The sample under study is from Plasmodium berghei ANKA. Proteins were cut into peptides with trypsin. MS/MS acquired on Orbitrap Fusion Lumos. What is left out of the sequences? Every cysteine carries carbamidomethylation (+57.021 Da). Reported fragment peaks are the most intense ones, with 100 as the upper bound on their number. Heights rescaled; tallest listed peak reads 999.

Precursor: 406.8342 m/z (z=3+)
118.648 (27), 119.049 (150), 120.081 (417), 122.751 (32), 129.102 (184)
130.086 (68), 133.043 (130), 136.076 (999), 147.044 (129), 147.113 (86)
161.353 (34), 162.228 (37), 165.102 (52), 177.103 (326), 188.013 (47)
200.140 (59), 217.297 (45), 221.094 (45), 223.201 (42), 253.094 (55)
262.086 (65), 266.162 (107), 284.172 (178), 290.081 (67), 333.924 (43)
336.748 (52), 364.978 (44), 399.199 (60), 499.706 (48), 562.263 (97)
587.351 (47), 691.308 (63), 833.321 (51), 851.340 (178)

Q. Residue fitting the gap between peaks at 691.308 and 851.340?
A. The gap comes to 160.032. The residue that fits is cysteine (C) with carbamidomethylation, residue mass 160.031.

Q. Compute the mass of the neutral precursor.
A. Multiplying (m/z − 1.00728) by 3 gives a neutral mass of 1217.481 Da.

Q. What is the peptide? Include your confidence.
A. YGFCEYDHK (near certain, 99%)

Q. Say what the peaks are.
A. {"Imm-Y": 136.076, "Imm-F": 120.081, "y1-H2O": 129.102, "y6": 851.340, "y2": 284.172, "Imm-C(cam)": 133.043, "y2-H2O": 266.162, "y4": 562.263, "y1": 147.113, "y1-NH3": 130.086, "int CE": 290.081, "int CE-CO": 262.086, "y5": 691.308, "y3": 399.199, "int DH": 253.094, "y6-H2O": 833.321, "y7++": 499.706, "b2": 221.094}

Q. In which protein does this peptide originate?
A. Protein phosphatase PPM11, putative (PBANKA_0607400, A0A509AJ02), residues 218 to 226.

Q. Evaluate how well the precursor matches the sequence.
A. The calculated m/z is 406.8343, so the error is -0.3 ppm.

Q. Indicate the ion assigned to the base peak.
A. Peak at m/z 136.076, assigned Imm-Y: the immonium ion of tyrosine.